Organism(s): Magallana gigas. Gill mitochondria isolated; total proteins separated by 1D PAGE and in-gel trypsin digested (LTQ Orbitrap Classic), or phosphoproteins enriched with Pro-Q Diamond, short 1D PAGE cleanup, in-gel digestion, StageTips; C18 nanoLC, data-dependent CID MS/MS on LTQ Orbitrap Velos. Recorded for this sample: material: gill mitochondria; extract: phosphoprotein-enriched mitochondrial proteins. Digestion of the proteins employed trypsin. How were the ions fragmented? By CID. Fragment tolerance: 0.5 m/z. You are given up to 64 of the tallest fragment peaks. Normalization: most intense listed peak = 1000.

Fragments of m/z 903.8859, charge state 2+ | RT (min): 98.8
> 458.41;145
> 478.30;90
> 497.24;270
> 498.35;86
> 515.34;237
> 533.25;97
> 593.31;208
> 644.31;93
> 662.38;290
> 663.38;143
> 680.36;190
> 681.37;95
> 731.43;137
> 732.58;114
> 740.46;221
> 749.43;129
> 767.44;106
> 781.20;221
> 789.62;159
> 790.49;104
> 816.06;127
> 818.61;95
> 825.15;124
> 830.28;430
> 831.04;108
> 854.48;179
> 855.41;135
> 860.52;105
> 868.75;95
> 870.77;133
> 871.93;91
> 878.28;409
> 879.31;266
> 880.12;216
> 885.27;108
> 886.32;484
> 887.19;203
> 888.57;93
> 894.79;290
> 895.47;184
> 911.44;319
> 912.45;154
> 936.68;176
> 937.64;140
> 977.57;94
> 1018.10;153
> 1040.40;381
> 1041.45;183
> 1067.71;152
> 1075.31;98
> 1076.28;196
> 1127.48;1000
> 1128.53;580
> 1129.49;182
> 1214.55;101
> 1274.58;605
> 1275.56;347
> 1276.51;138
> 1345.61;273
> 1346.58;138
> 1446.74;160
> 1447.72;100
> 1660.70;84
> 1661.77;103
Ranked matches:
* SAAMTAFSEGNFDEAMK: secure, 99%
Monoisotopic mass: 1805.7600 Da | Mass error: -1.5 ppm | Share of listed intensity explained: 56% | Bond coverage: 14 of 16 | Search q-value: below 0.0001
Assigned peaks:
> 458.41;145 unknown
> 478.30;90 y4
> 497.24;270 unknown
> 498.35;86 unknown
> 515.34;237 b6-H2O
> 533.25;97 b6
> 593.31;208 y5
> 644.31;93 unknown
> 662.38;290 b7-H2O
> 663.38;143 b7-H2O M+1
> 680.36;190 b7
> 681.37;95 b7 M+1
> 731.43;137 unknown
> 732.58;114 unknown
> 740.46;221 y6
> 749.43;129 b8-H2O
> 767.44;106 b8
> 781.20;221 unknown
> 789.62;159 y14++
> 790.49;104 unknown
> 816.06;127 unknown
> 818.61;95 unknown
> 825.15;124 y15++
> 830.28;430 unknown
> 831.04;108 unknown
> 854.48;179 y7
> 855.41;135 unknown
> 860.52;105 y16++
> 868.75;95 unknown
> 870.77;133 unknown
> 871.93;91 unknown
> 878.28;409 unknown
> 879.31;266 unknown
> 880.12;216 unknown
> 885.27;108 unknown
> 886.32;484 unknown
> 887.19;203 unknown
> 888.57;93 unknown
> 894.79;290 prec-H2O++
> 895.47;184 unknown
> 911.44;319 y8
> 912.45;154 y8 M+1
> 936.68;176 unknown
> 937.64;140 unknown
> 977.57;94 unknown
> 1018.10;153 unknown
> 1040.40;381 y9
> 1041.45;183 y9 M+1
> 1067.71;152 unknown
> 1075.31;98 unknown
> 1076.28;196 unknown
> 1127.48;1000 y10
> 1128.53;580 y10 M+1
> 1129.49;182 unknown
> 1214.55;101 b12
> 1274.58;605 y11
> 1275.56;347 y11 M+1
> 1276.51;138 unknown
> 1345.61;273 y12
> 1346.58;138 y12 M+1
> 1446.74;160 y13
> 1447.72;100 y13 M+1
> 1660.70;84 b16
> 1661.77;103 b16 M+1